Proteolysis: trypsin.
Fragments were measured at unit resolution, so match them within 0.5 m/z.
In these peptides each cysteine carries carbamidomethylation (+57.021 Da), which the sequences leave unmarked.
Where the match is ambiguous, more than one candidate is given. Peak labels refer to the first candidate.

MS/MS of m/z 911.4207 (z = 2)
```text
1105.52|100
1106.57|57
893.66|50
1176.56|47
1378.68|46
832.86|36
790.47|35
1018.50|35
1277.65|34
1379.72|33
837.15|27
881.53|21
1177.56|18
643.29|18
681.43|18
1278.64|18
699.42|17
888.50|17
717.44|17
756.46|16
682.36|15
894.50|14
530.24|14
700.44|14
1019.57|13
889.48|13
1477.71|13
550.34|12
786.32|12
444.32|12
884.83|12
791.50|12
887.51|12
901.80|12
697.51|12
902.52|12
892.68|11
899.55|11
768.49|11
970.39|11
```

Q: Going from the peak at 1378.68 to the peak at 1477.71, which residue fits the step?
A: gap=99.03; residue=valine (V); residue mass=99.07

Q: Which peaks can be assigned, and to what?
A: 444.32 is b4+, 530.24 is y4+, 643.29 is y5+, 699.42 is b7-H2O+, 717.44 is b7+, 786.32 is b8-H2O+, 790.47 is y6+, 791.50 is y6+ isotope, 837.15 is b15++, 899.55 is b9-H2O+, 902.52 is precursor-H2O++, 1018.50 is y8+, 1019.57 is y8+ isotope, 1105.52 is y9+, 1106.57 is y9+ isotope, 1176.56 is y10+, 1177.56 is y10+ isotope, 1277.65 is y11+, 1278.64 is y11+ isotope, 1378.68 is y12+, 1379.72 is y12+ isotope, 1477.71 is y13+

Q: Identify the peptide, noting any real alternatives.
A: TNEVTTASLDFLNHEM - secure, 99%

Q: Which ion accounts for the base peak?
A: m/z 1105.52 = y9+; the last 9 residues (SLDFLNHEM), charge 1+.